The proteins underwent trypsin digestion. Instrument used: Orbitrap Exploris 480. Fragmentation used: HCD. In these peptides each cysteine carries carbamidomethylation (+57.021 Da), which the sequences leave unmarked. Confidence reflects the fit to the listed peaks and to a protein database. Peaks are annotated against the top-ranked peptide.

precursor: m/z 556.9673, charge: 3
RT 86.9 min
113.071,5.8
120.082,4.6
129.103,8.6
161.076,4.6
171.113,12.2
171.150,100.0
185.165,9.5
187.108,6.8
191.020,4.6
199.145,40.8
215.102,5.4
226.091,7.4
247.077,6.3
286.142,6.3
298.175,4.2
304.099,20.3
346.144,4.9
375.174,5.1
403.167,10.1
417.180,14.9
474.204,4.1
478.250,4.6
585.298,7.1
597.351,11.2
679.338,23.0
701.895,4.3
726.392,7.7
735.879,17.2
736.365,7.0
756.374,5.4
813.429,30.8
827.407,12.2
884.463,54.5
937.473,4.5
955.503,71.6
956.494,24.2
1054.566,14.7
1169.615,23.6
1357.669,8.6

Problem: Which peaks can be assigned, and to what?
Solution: y4 = 597.351, y5 +E = 726.392, y6 +S = 813.429, y7 +A = 884.463, y8 +A = 955.503, y8(2+) = 478.250, y9 +V = 1054.566, y10 +D = 1169.615, y10(2+) = 585.298, y12 +GM = 1357.669, y12(2+) = 679.338, y13(2+) +I = 735.879, b2 +VV = 199.145, y1-H2O = 129.103, y8-H2O = 937.473, a2 = 171.150, internal IG = 171.113, internal DV-CO = 187.108, internal DV = 215.102, internal MD = 247.077, internal DVA = 286.142, internal GMD = 304.099, internal MDV = 346.144, internal GMDV = 403.167, internal IGMD = 417.180, immonium F = 120.082

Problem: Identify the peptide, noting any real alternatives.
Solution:
#1 VVIGMDVAASEFFRK 99%